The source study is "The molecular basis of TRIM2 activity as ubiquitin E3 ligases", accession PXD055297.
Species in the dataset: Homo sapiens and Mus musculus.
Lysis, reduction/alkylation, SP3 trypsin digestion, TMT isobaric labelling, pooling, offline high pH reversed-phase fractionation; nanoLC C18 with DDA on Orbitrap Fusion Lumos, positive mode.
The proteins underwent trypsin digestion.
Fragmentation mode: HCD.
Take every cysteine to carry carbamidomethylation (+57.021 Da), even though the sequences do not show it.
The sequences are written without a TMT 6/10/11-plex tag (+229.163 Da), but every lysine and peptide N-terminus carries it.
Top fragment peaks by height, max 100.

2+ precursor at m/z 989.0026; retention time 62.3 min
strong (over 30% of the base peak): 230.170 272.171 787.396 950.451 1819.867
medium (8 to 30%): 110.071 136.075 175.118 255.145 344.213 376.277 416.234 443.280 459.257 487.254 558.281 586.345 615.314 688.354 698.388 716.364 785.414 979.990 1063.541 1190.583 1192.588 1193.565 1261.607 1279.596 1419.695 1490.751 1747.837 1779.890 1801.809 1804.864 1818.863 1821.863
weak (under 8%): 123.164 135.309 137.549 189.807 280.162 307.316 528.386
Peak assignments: 136.08 (immonium Y), 175.12 (y1), 230.17 (cleaved tag), 255.15 (y2-NH3), 272.17 (y2), 459.26 (a2), 487.25 (b2), 558.28 (b3), 615.31 (b4), 698.39 (y6), 716.36 (b5), 785.41 (y7), 787.40 (b6), 950.45 (b7), 979.99 (precursor-H2O++), 1063.54 (b8), 1190.58 (y10), 1192.59 (b9), 1261.61 (b10-H2O), 1279.60 (b10), 1419.70 (y13), 1490.75 (y14)
Peptide call: PCAGTAYLESPLSEPR
Certainty: 99%
Chemical formula: C83[13C]4H138N21[15N]O28S; Calculated monoisotopic mass: 1975.9876 Da; Precursor mass error: +1.5 ppm; Explained intensity: 68%; Bonds covered: 11 of 15; Protein: Small ribosomal subunit protein uS17m (Mrps17, Q9CQE3); Location: 99-114; Organism: Mus musculus; Measured neutral mass: 1975.991 Da